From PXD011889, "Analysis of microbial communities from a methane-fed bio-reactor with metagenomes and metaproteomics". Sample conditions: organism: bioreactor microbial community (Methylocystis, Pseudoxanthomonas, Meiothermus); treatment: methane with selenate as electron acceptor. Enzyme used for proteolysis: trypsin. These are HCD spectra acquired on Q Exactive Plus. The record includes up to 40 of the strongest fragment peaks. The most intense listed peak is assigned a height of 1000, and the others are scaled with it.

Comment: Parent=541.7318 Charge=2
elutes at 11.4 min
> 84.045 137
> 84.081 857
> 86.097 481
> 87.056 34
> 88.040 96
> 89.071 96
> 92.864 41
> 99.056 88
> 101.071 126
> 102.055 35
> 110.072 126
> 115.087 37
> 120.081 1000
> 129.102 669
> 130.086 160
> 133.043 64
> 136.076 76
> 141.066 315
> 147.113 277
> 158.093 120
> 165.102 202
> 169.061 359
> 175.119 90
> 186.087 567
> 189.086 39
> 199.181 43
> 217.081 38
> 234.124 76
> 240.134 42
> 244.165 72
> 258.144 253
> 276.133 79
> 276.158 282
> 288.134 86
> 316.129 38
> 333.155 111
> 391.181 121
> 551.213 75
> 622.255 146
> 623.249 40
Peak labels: [(84.045, "imm(E-18)"), (84.081, "imm(K-17)"), (87.056, "imm(N)"), (101.071, "imm(Q)"), (102.055, "imm(E)"), (120.081, "imm(F)"), (129.102, "y1-18"), (130.086, "y1-17"), (133.043, "imm(C(cam))"), (147.113, "y1"), (158.093, "a2"), (169.061, "b2-17"), (186.087, "b2"), (258.144, "y2-18"), (276.133, "internal FQ"), (276.158, "y2"), (316.129, "b3-17"), (333.155, "b3"), (391.181, "y3"), (551.213, "y4"), (622.255, "y5")]
Assignment: ANFQAC[Carbamidomethyl]N[Deamidated]EK
Confidence: almost certain, 99%
Competing matches: -
PTMs: carbamidomethylation on C6 and deamidation on N7
Mass error: -0.7 ppm
Intensity explained: 73%
Bond coverage: 7 of 8
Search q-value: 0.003